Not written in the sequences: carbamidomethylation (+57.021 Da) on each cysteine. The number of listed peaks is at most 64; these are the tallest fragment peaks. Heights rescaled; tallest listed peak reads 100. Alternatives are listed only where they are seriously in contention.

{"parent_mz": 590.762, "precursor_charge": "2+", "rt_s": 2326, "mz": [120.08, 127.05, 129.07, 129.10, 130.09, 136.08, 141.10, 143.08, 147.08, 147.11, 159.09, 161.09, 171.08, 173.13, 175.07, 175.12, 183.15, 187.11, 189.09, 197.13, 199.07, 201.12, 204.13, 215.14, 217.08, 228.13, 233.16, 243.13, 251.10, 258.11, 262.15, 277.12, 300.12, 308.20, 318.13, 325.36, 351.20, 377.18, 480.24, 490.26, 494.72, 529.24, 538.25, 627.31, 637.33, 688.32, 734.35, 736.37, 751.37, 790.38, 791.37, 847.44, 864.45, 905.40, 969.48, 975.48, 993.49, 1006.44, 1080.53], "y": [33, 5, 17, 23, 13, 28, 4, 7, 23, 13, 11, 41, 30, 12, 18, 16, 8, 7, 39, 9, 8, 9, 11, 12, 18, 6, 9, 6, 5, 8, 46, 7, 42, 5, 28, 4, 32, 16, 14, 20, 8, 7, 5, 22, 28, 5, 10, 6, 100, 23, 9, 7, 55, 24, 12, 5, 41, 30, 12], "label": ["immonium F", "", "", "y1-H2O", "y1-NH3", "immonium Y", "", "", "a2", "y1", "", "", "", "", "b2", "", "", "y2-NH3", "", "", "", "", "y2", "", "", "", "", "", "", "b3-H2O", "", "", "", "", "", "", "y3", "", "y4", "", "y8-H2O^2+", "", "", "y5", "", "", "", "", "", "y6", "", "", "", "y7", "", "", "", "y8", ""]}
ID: SSTDYFEFGK
Certainty: very strong, 99%
Explained intensity: 31%
Cleavages seen: 8 of 9
Protein match: Rho-GAP domain-containing protein (rga-4, A0A0K3AW57)
Species: Caenorhabditis elegans
Order not fixed by the main ion series: none

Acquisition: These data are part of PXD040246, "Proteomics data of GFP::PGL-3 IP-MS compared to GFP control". This sample is of Caenorhabditis elegans origin. Recorded for this sample: material: embryos; treatment: heat stress (26 °C); extract: GFP-Trap immunoprecipitation. Digested with trypsin. Peptides were fragmented with HCD and the spectra were recorded on Orbitrap Exploris 480.